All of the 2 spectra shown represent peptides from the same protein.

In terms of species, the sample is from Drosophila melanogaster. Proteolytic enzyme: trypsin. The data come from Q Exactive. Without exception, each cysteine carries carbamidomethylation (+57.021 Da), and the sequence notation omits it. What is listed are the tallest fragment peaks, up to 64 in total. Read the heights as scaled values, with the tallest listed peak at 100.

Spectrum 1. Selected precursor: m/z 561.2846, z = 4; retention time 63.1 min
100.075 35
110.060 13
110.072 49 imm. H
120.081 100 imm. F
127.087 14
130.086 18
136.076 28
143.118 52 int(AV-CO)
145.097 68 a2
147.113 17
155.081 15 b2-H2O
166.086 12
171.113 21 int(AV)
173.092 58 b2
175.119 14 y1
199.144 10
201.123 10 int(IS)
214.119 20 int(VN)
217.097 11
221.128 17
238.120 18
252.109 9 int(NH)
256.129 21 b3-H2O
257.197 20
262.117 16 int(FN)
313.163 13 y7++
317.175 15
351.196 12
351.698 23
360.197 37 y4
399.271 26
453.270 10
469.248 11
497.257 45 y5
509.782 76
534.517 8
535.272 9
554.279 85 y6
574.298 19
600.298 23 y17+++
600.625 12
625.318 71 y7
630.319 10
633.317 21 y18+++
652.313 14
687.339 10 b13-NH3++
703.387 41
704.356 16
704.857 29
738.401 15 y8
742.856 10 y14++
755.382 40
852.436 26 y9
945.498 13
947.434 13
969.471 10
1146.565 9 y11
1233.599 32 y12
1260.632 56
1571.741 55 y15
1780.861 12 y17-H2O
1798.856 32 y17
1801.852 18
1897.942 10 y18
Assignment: ATTAVNISNHSFFNLAGHGAGR 99%

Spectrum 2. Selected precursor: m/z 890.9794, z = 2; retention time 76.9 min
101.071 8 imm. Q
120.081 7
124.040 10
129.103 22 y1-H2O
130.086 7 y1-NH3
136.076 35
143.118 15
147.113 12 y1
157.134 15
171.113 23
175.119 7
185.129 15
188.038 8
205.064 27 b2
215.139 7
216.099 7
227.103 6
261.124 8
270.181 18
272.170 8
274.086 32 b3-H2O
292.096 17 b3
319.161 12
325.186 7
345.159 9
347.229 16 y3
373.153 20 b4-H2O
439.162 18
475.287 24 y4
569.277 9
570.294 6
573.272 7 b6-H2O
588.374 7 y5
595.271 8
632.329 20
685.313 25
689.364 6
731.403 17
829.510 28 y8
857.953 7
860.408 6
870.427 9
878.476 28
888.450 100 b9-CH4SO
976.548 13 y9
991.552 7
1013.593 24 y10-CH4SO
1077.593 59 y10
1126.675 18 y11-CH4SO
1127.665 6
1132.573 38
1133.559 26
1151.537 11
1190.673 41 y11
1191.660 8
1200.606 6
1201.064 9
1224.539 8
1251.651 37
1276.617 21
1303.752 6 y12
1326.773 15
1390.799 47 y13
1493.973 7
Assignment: GM[+15.9949]SVSILTM[+15.9949]GAIIQSLK 99%

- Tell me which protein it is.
  Aldose 1-epimerase (Galml1, Q8MR63).

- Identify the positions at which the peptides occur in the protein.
  GMSVSILTMGAIIQSLK (33-49), ATTAVNISNHSFFNLAGHGAGR (176-197).

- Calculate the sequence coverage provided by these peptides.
  They account for 39 of the protein's 367 residues (11%).